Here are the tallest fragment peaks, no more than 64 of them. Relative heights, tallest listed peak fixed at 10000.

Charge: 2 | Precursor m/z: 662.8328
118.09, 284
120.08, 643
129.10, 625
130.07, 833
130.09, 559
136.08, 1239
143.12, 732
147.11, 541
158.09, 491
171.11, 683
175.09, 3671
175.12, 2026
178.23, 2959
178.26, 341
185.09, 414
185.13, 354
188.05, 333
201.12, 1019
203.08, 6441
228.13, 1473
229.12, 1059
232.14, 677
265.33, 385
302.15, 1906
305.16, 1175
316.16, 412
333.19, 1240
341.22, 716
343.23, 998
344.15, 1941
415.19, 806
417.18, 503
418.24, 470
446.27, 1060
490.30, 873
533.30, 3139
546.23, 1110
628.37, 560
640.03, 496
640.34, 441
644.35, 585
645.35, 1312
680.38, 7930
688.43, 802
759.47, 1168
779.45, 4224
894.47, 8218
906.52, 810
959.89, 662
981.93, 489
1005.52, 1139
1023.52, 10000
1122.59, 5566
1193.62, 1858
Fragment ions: [(1023.52, "y_9"), (894.47, "y_8"), (680.38, "y_6"), (203.08, "b_2"), (1122.59, "y_10"), (779.45, "y_7"), (175.09, "a_2"), (533.30, "y_5"), (175.12, "y_1"), (302.15, "b_3"), (1193.62, "y_11"), (333.19, "y_3"), (1005.52, "y_9-H2O"), (546.23, "b_5"), (446.27, "y_4"), (229.12, "int. VE"), (201.12, "int. SI"), (171.11, "int. AV"), (232.14, "y_2"), (120.08, "imm(F)"), (158.09, "y_1-NH3"), (316.16, "y_3-NH3")]
First choice: MAVEDVFSITGR (0.99)
Modified residues: none | Bond coverage: 11 of 11 | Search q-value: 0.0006 | Neutral mass: 1323.651 Da

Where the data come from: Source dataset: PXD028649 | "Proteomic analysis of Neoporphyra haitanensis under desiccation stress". The sample comes from Pyropia haitanensis. Recorded for this sample: material: thalli; treatment: desiccation to 5% relative water content. Peptides were generated by digestion with trypsin. Run on Orbitrap Fusion Lumos, fragmented with HCD.